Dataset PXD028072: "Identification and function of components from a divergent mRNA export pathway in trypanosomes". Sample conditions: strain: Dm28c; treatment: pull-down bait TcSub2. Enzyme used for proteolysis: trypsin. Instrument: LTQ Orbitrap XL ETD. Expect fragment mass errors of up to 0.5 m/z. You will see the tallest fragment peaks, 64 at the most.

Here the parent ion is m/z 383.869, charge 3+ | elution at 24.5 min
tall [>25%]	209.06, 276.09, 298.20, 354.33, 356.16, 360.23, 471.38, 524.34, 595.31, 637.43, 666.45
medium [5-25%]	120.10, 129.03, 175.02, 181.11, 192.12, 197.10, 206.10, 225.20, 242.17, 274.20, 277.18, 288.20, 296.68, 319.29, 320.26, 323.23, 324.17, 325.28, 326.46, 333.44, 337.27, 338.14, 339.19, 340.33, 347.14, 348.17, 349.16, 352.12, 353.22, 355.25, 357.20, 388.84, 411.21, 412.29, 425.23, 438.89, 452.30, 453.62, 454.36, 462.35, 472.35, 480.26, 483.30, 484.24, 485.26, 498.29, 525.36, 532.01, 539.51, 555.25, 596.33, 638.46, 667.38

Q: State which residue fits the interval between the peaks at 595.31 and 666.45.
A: The residue mass of alanine (A) is 71.04, which matches the gap of 71.14.

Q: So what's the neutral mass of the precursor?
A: Subtract 1.00728 from the m/z and multiply the result by 3: 1148.585 Da.

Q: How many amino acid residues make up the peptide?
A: It has 10 residues.

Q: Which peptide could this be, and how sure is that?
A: AHFQAPSHVR (high)

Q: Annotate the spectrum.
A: y1 = 175.02 | y2 = 274.20 | y3 = 411.21 | y4 = 498.29 | y5 = 595.31 | y5++ = 298.20 | y6 = 666.45 | y8++ = 471.38 | y9+++ = 360.23 | b2 = 209.06 | b3 = 356.16 | b4 = 484.24 | b5 = 555.25 | b8++ = 438.89 | y4-H2O = 480.26 | b3-H2O = 338.14 | a2 = 181.11 | Imm-F = 120.10 | y3 13C = 412.29 | b4 13C = 485.26 | y5 13C = 596.33 | y6 13C = 667.38